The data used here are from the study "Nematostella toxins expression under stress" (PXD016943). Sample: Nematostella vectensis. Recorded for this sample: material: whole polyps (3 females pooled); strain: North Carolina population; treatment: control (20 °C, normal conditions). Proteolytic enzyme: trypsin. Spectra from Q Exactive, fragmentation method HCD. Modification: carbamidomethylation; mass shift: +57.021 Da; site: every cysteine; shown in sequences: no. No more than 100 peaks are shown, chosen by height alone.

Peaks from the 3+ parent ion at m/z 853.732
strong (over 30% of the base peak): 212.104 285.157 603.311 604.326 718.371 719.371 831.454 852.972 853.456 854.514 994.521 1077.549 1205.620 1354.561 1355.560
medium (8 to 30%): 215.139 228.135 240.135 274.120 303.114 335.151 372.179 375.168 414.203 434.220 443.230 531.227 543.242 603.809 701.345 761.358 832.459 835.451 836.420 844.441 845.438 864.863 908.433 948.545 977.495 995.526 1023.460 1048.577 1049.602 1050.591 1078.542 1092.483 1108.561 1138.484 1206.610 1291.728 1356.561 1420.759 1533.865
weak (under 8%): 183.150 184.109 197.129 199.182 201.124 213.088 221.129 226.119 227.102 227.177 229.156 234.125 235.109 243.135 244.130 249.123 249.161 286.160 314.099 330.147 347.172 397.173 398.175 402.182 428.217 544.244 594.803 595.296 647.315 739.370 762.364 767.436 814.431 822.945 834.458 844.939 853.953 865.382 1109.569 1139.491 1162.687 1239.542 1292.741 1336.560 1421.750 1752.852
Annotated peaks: internal-PN-CO = 184.109 | internal-PN = 212.104 | internal-DP = 213.088 | internal-IN = 228.135 | a2 = 235.109 | internal-LNG = 285.157 | internal-LNG M+1 = 286.160 | y2 = 335.151 | b6-H2O²⁺ = 372.179 | internal-PNY = 375.168 | y3 = 434.220 | y10-NH3²⁺ = 594.803 | y10²⁺ = 603.311 | y10²⁺ M+1 = 603.809 | y5 = 604.326 | b5 = 647.315 | y6-NH3 = 701.345 | y6 = 718.371 | y6 M+1 = 719.371 | b6 = 761.358 | b6 M+1 = 762.364 | y7-NH3 = 814.431 | y7 = 831.454 | y7 M+1 = 832.459 | b14²⁺ = 864.863 | b7 = 908.433 | y8-NH3 = 977.495 | y8 = 994.521 | y8 M+1 = 995.526 | b8 = 1023.460 | y9 = 1108.561 | y9 M+1 = 1109.569 | b9 = 1138.484 | b9 M+1 = 1139.491 | y10 = 1205.620 | b10 = 1239.542 | b11-H2O = 1336.560 | b11 = 1354.561 | b11 M+1 = 1355.560 | b11 M+2 = 1356.561
Putative peptide: FDDRINFDDTDPNYLNGLVCR
Posterior probability: 0.99
Modifications: only the fixed ones
Elemental formula: C110H163N31O38S
Calculated monoisotopic mass: 2558.1496 Da
Matched intensity: 54%
Bonds covered: 14 of 20
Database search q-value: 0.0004
Protein match: VWFA domain-containing protein (NEMVEDRAFT_v1g242423, A7S2L7)
Taxon: Nematostella vectensis